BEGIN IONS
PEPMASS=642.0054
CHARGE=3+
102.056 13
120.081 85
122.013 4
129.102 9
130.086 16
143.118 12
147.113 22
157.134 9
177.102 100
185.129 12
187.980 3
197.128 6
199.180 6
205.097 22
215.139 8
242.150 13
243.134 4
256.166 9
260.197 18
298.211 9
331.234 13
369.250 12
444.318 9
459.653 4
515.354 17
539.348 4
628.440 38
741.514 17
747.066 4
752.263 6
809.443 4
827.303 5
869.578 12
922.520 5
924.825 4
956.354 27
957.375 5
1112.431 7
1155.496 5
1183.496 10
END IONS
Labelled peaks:
m/z 147.113: y1
m/z 260.197: y2
m/z 331.234: y3
m/z 444.318: y4
m/z 515.354: y5
m/z 628.440: y6
m/z 741.514: y7
m/z 869.578: y9
m/z 205.097: b2
m/z 956.354: b9
m/z 1183.496: b12
m/z 129.102: y1-18
m/z 130.086: y1-17
m/z 177.102: a2
m/z 1155.496: a12
m/z 157.134: int AL-28
m/z 185.129: int AL
m/z 215.139: int LE-28
m/z 242.150: int GAI
m/z 243.134: int LE
m/z 256.166: int ALA
m/z 298.211: int AII
m/z 369.250: int AIIA
m/z 102.056: imm E
m/z 120.081: imm F
Putative IDs: {"GFDGDALEEVGAIIALALK with a sodium ion in place of a proton (+21.982 Da) (unlocalised)": "90%"}
Protein's organism: Bacillus subtilis; Precursor neutral mass: 1922.994 Da

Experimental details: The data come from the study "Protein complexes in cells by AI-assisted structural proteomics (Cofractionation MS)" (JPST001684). The sample was sourced from Bacillus subtilis subsp. subtilis str. 168. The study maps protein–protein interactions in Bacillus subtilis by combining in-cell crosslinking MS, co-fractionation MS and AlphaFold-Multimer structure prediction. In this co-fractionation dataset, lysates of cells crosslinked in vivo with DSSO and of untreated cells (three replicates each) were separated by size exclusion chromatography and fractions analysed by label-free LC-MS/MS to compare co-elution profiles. Experimental condition: strain: 168. The digesting enzyme was trypsin. Mass spectrometer used: Q Exactive.